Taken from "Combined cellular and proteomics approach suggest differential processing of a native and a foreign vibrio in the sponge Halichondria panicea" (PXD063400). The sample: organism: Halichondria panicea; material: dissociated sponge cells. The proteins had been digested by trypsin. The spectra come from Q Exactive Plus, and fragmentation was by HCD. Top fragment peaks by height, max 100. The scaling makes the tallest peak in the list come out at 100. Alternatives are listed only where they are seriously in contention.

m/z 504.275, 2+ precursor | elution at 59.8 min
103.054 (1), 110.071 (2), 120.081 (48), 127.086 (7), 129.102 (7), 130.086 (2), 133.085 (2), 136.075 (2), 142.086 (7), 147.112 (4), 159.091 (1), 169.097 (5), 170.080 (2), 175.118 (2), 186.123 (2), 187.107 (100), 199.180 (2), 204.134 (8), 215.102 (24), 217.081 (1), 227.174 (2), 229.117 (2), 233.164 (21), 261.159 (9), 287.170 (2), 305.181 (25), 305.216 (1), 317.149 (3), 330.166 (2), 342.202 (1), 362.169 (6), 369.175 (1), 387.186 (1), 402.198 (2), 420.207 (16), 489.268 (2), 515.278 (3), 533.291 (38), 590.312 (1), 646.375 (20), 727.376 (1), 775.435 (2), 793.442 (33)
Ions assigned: y1 +K 147.11; y2 +G 204.13; y3 +T 305.18; y4 +D 420.21; y5 +L 533.29; y6 +I 646.38; y7 +F 793.44; b2 +DV 215.10; b3 +F 362.17; y1-18 129.10; y1-17 130.09; y2-18 186.12; y3-18 287.17; y4-18 402.20; y5-18 515.28; y7-18 775.44; a2 187.11; internal IL-28 199.18; internal DT 217.08; internal IL 227.17; internal LD 229.12; internal FI-28 233.16; internal FI 261.16; internal LDT 330.17; internal ILD 342.20; internal LDTG 387.19; internal FILD 489.27; imm(F) 120.08
Match: DVFILDTGK (prob. 0.99)
Chemical formula: C46H74N10O15
Calculated monoisotopic mass: 1006.5335 Da
Matched intensity: 91%
Measured neutral mass: 1006.535 Da
Termini: one end was not made by the enzyme